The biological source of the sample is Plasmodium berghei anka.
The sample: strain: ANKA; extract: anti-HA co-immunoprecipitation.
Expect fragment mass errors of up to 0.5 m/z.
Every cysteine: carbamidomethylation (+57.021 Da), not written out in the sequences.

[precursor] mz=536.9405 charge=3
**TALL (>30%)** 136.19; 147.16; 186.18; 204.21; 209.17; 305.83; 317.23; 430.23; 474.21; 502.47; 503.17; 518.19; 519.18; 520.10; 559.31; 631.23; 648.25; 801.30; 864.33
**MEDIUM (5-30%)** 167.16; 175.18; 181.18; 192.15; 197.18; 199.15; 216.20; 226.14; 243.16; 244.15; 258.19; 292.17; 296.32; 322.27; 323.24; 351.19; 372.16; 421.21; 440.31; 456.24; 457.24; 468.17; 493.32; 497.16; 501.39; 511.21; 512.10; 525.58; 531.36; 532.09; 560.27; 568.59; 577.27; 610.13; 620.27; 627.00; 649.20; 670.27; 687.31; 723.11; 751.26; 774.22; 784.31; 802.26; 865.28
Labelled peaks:
147.16 → y1+
204.21 → y2+
317.23 → y3+
430.23 → y4+
559.31 → y5+
687.31 → y6+
801.30 → y7+
292.17 → b2+
421.21 → b3+
648.25 → b5+
525.58 → b8++
186.18 → y2-H2O+
136.19 → imm(Y)
560.27 → y5+ isotope
649.20 → b5+ isotope
802.26 → y7+ isotope
Match: KYENLCNQEILGK, 99%
Modifications: only the fixed ones | Monoisotopic mass: 1607.7977 Da | Precursor mass error: +1.2 ppm | Explained intensity: 30% | Neutral mass: 1607.800 Da